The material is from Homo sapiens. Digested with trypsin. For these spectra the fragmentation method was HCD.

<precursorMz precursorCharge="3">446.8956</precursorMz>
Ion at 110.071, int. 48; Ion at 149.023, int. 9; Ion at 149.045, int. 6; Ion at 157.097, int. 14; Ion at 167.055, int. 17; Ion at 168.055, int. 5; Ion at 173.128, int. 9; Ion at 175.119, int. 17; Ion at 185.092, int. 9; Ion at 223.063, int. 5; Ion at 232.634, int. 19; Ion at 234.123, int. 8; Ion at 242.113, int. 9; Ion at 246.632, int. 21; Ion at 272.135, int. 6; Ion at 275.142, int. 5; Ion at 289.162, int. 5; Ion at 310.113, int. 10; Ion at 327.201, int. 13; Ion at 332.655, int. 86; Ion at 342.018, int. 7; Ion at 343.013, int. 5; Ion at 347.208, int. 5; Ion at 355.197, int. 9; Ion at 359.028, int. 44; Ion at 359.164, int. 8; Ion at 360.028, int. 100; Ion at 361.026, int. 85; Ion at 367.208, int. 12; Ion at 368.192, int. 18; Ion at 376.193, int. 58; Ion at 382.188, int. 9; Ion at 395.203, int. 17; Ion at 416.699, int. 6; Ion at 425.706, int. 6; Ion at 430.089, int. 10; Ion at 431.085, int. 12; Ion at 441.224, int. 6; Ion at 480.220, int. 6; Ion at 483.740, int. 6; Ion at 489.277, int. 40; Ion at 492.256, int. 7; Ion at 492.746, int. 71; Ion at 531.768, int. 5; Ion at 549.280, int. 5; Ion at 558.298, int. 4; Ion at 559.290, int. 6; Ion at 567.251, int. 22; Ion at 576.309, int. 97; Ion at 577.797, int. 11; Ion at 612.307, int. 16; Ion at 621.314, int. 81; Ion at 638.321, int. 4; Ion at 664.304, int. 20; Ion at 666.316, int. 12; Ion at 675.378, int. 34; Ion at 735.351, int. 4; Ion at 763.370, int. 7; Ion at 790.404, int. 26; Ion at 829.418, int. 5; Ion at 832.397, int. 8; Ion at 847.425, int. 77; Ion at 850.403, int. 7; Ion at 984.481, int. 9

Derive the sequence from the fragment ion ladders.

Since the precursor at m/z 446.8956 has charge 3+, its neutral mass is 1337.665 Da.

The y-ion series, read from the C-terminus, with a start of 19.018 (water plus a proton):
y1 175.119: +156.101 = R
y2 289.162: +114.043 = N
y3 376.193: +87.031 = S
y4 489.277: +113.084 = L/I
y5 576.309: +87.032 = S
y6 675.378: +99.069 = V
y7 790.404: +115.026 = D
y8 847.425: +57.021 = G
y9 984.481: +137.056 = H
From the final y ion to the full peptide (MH+): 354.19 = a gap (residues unknown)

Reading the b ions from the N-terminus, with a proton (1.007) as the start:
b2 185.092: +184.085 = perhaps P + S (order unknown)
b3 242.113: +57.021 = G
b4 355.197: +113.084 = L/I
b5 492.256: +137.059 = H
b6 549.280: +57.024 = G
b7 664.304: +115.024 = D
b8 763.370: +99.066 = V
b9 850.403: +87.033 = S

These steps get as far as [gap 184.085]GLHGDVSLSNR, leaving the gaps open. Each L may be isoleucine.

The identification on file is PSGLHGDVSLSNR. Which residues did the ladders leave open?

PS accounts for the 184.085 gap (calc. 184.085).
Total: 1337.669 Da calculated, 1337.665 Da from the precursor.

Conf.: 0.99
Fragment annotation: 576.31 y5, 332.66 b7(2+), 621.31 y12(2+), 847.43 y8, 492.75 y9(2+), 376.19 y3, 110.07 immonium H, 489.28 y4, 675.38 y6, 790.40 y7, 246.63 b5(2+), 664.30 b7, 175.12 y1, 395.20 internal SGLH, 612.31 y12-H2O(2+), 157.10 a2, 327.20 a4, 577.80 y11(2+), 310.11 internal HGD, 382.19 b8(2+), 185.09 b2, 984.48 y9, 242.11 b3, 355.20 b4, 832.40 b9-H2O, 359.16 y3-NH3, 850.40 b9, 492.26 b5, 763.37 b8, 441.22 p-NH3(3+), 416.70 b9-H2O(2+), 483.74 y9-H2O(2+), 425.71 b9(2+), 272.14 y2-NH3, 289.16 y2, 275.14 b6(2+), 829.42 y8-H2O, 549.28 b6, 558.30 y5-H2O